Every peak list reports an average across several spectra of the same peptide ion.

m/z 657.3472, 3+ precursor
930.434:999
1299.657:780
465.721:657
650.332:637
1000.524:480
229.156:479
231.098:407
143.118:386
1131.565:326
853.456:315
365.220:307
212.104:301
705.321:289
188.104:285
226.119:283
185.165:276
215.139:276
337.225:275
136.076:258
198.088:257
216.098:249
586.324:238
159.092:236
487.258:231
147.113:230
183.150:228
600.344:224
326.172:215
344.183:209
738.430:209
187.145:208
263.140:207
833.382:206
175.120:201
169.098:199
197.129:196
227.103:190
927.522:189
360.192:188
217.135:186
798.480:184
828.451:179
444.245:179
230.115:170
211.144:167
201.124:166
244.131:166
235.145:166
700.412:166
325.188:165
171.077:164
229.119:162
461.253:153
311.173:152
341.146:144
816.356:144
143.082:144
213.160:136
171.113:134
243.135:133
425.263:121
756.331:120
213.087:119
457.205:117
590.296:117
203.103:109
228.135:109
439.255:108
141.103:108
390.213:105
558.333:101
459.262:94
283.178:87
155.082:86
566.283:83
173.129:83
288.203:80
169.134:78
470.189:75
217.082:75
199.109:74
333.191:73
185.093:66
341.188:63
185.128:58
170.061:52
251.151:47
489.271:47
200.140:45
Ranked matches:
1. VPELFIVELPQDEAGWK: 99%
Modified residues: none
Formula: C93H140N20O27
Calculated mass: 1969.0197 Da
Share of listed intensity explained: 29%
Bonds covered: 14 of 16
Protein's organism: Escherichia coli
Annotated peaks: y8 at 930.434, y8++ at 465.721, y6 at 705.321, b5 at 586.324, imm(W) at 159.092, internal-PELF at 487.258, y1 at 147.113, internal-PELFI at 600.344, b3 at 326.172, y7 at 833.382, b2 at 197.129, b8 at 927.522, b7 at 798.480, y4 at 461.253, internal-PQD at 341.146, y7-NH3 at 816.356, y8-NH3++ at 457.205, y5 at 590.296, b4 at 439.255, y3 at 390.213, a5 at 558.333, a2 at 169.134, internal-PQDE at 470.189, y2 at 333.191, internal-FIVE at 489.271

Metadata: Taxonomy: Escherichia coli. Fragment ions were generated by HCD.